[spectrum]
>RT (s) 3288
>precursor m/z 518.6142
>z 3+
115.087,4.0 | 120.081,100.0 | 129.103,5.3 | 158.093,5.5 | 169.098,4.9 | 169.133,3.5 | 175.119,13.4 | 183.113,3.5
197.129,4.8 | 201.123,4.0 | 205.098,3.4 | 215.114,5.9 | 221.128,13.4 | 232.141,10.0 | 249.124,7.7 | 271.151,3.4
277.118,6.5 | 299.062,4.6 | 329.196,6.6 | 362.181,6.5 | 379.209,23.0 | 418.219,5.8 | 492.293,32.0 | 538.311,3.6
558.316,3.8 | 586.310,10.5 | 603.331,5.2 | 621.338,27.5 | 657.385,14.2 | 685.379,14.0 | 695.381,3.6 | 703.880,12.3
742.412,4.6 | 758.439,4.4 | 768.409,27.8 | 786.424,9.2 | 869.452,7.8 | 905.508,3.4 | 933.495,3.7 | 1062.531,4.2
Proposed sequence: FGGRPAVTFELFGR
ID confidence: 99%
PTMs: none | Formula: C73H108N20O18 | Explained intensity: 89% | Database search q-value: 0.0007 | Precursor neutral mass: 1552.821 Da | Peptide ends: one end was not made by the enzyme | Order not fixed by the main ion series: G3-R4, P5-A6
Fragment matches:
120.081	imm F
492.293	y4
768.409	y6
621.338	y5
379.209	y3
657.385	a7
685.379	b7
221.128	int(TF-CO)
175.119	y1
703.880	y13 2+
586.310	b6
232.141	y2
786.424	b8
869.452	y7
249.124	int(TF)
362.181	y3-NH3
277.118	int(FE)
215.114	y2-NH3
418.219	b4
158.093	y1-NH3
603.331	y5-H2O
169.098	int(PA)
1062.531	b10
201.123	int(VT)
558.316	a6
933.495	b9
183.113	int(VT-H2O)
271.151	int(GGR)
205.098	b2

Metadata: The material is from Streptomyces peucetius subsp. caesius. The proteins underwent trypsin digestion. The measurements used Q Exactive HF as the mass spectrometer and HCD for fragmentation.